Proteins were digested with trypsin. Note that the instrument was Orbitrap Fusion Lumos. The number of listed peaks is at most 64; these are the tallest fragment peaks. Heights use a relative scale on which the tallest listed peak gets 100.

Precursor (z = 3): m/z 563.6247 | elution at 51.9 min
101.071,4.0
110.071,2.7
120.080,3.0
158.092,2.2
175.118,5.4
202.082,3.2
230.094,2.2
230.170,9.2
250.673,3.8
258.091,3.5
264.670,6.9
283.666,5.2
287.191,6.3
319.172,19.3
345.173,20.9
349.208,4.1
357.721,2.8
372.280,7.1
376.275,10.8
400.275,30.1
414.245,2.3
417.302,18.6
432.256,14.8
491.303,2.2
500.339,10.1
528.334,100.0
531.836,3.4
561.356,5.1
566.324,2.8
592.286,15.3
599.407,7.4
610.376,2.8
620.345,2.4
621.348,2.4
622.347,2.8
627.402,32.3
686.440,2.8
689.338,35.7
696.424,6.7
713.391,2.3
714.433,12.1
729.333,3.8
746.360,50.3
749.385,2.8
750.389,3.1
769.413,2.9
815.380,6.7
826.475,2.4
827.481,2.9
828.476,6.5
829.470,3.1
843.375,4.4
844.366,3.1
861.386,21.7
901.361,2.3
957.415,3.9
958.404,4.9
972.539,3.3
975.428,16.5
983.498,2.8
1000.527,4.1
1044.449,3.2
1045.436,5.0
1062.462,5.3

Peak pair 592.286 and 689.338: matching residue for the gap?
That is a gap of 97.052, so it matches proline (P) (residue mass 97.053).

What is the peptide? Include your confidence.
(tmt)-GLQVSNN(deam)GPC(cam)LGSR
Reliability: secure, 99%
Next best: none found

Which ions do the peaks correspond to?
[(101.071, "imm(Q)"), (158.092, "y1-NH3"), (175.118, "y1"), (202.082, "int. SN"), (230.094, "int. PC(cam)-CO"), (230.170, "tag ion"), (258.091, "int. PC(cam)"), (287.191, "b1"), (319.172, "y3"), (345.173, "y6²⁺"), (372.280, "a2"), (400.275, "b2"), (414.245, "y4-H2O"), (432.256, "y4"), (500.339, "a3"), (528.334, "b3"), (592.286, "y5"), (599.407, "a4"), (610.376, "b4-NH3"), (627.402, "b4"), (686.440, "a5"), (689.338, "y6"), (696.424, "b5-H2O"), (714.433, "b5"), (729.333, "y7-NH3"), (746.360, "y7"), (828.476, "b6"), (843.375, "y8-H2O"), (844.366, "y8-NH3"), (861.386, "y8"), (957.415, "y9-H2O"), (958.404, "y9-NH3"), (975.428, "y9"), (983.498, "b8-NH3"), (1000.527, "b8"), (1044.449, "y10-H2O"), (1045.436, "y10-NH3"), (1062.462, "y10")]